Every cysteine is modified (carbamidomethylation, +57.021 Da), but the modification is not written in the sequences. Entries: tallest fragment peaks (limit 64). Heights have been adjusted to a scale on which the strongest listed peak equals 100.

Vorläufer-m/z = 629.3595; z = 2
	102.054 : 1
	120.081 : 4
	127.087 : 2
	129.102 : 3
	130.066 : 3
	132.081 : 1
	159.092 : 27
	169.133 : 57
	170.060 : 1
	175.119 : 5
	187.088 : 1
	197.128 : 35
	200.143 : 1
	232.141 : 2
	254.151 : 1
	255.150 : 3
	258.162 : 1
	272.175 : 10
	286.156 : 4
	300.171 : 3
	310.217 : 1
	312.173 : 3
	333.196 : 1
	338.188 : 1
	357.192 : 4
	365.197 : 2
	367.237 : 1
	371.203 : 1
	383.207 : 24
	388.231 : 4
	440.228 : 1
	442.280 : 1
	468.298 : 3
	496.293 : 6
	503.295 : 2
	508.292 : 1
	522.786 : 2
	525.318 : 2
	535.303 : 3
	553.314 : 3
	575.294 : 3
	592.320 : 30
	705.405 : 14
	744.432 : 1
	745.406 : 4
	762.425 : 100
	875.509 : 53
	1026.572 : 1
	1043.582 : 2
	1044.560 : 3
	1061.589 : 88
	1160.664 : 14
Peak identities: y1 at 175.119; y2 at 232.141; y4 at 388.231; y5 at 535.303; y6 at 592.320; y7 at 705.405; y8 at 762.425; y9 at 875.509; y10 at 1061.589; y11 at 1160.664; b2 at 197.128; b3 at 383.207; b4 at 496.293; b5 at 553.314; b10 at 1026.572; y4-NH3 at 371.203; y6-NH3 at 575.294; y8-NH3 at 745.406; y10-NH3 at 1044.560; y10-NH3^2+ at 522.786; b3-H2O at 365.197; a2 at 169.133; a4 at 468.298; a5 at 525.318; int. VW-CO at 258.162; int. WL-CO at 272.175; int. VW at 286.156; int. WL at 300.171; int. WLG at 357.192; Imm-F at 120.081; Imm-W at 159.092
Peptide: PVWLGIGFGVGR
Confidence: 99%
Not ruled out: none found
Formula: C61H92N16O13
Theoretical neutral mass: 1256.7030 Da
Precursor error: +1.2 ppm
Explained intensity: 94%
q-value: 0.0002
Protein match: MICOS complex subunit MIC10 (MIC10, Q96VH5)
Position in protein: 66-77
Species: Saccharomyces cerevisiae
Measured neutral mass: 1256.704 Da
Termini: one end was not made by the enzyme
Residues the ladder does not order: G9-V10

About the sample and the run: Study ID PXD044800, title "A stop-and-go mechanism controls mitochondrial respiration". This one is from Saccharomyces cerevisiae. The proteins were cleaved with trypsin. The mass spectrometer used for acquisition was Orbitrap Exploris 480.